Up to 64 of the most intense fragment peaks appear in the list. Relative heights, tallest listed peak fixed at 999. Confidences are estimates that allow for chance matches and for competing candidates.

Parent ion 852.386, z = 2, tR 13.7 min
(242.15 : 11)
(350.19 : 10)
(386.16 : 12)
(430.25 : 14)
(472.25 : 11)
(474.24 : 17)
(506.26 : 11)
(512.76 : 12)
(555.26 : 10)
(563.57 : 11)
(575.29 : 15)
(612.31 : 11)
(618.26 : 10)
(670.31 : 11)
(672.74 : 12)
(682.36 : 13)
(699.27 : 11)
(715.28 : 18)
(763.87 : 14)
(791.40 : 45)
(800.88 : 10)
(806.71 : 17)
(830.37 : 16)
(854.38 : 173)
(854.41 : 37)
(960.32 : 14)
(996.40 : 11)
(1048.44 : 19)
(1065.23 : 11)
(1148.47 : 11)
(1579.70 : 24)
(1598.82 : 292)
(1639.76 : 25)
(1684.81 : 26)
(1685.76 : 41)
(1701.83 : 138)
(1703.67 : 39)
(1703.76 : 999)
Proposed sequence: HLGTLGEETAC[Carbamidomethyl]TSGDR [0.60]
Labelled peaks:
(242.15 : 11) <none>
(350.19 : 10) <none>
(386.16 : 12) <none>
(430.25 : 14) <none>
(472.25 : 11) <none>
(474.24 : 17) <none>
(506.26 : 11) <none>
(512.76 : 12) <none>
(555.26 : 10) <none>
(563.57 : 11) <none>
(575.29 : 15) <none>
(612.31 : 11) <none>
(618.26 : 10) <none>
(670.31 : 11) <b13-18^2+>
(672.74 : 12) <none>
(682.36 : 13) <none>
(699.27 : 11) <none>
(715.28 : 18) <none>
(763.87 : 14) <none>
(791.40 : 45) <none>
(800.88 : 10) <none>
(806.71 : 17) <none>
(830.37 : 16) <none>
(854.38 : 173) <none>
(854.41 : 37) <none>
(960.32 : 14) <none>
(996.40 : 11) <y9>
(1048.44 : 19) <none>
(1065.23 : 11) <none>
(1148.47 : 11) <none>
(1579.70 : 24) <none>
(1598.82 : 292) <none>
(1639.76 : 25) <none>
(1684.81 : 26) <none>
(1685.76 : 41) <none>
(1701.83 : 138) <none>
(1703.67 : 39) <none>
(1703.76 : 999) <precursor>

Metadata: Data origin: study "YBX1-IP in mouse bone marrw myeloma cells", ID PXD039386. Sample source (organism): Mus musculus. Recorded for this sample: material: bone marrow myeloma cells; treatment: immunoprecipitation with anti-YBX1 antibody; extract: YBX1 immunoprecipitate, in-gel trypsin digest. Protease used: trypsin. MS instrument: Q Exactive HF | fragmentation: CID.